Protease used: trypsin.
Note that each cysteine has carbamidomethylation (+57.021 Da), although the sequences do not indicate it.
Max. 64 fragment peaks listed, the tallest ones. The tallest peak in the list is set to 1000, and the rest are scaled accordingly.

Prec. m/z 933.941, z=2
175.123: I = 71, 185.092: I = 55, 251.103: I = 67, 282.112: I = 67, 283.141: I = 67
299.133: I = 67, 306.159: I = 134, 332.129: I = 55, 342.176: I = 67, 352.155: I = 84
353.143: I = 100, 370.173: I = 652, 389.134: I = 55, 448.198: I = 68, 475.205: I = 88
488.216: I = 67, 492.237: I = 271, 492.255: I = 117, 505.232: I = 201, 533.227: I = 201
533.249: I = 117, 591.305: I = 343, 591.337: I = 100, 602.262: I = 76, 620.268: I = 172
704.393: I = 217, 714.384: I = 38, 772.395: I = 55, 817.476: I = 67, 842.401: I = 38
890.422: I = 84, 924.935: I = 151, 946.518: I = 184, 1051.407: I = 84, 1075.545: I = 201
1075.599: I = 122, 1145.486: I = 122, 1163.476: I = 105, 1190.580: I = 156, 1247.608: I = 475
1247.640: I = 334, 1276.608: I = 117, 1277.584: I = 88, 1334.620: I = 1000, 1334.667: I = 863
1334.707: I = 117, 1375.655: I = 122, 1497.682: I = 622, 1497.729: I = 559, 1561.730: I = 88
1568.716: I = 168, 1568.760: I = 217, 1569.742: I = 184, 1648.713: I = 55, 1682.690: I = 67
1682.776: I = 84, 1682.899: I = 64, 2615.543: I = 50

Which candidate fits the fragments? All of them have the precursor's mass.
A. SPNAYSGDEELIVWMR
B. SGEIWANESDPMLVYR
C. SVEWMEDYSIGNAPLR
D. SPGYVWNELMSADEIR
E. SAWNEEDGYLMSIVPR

A
Number of matched b and y ions: 22 for A, 1 for B, 1 for C, 3 for D and 1 for E.

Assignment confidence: high
Annotation: 185.092 -> b2, 251.103 -> internal YS, 282.112 -> b3-NH3, 283.141 -> internal PNA, 299.133 -> b3, 306.159 -> y2, 342.176 -> a4, 352.155 -> b4-H2O, 353.143 -> b4-NH3, 370.173 -> b4, 475.205 -> y3-NH3, 492.237 -> y3, 533.227 -> b5, 591.305 -> y4, 602.262 -> b6-H2O, 620.268 -> b6, 704.393 -> y5, 817.476 -> y6, 890.422 -> y15^2, 924.935 -> prec-H2O^2, 946.518 -> y7, 1075.545 -> y8, 1145.486 -> b11-H2O, 1163.476 -> b11, 1190.580 -> y9, 1247.608 -> y10, 1334.620 -> y11, 1375.655 -> b13, 1497.682 -> y12, 1561.730 -> b14, 1568.760 -> y13, 1682.776 -> y14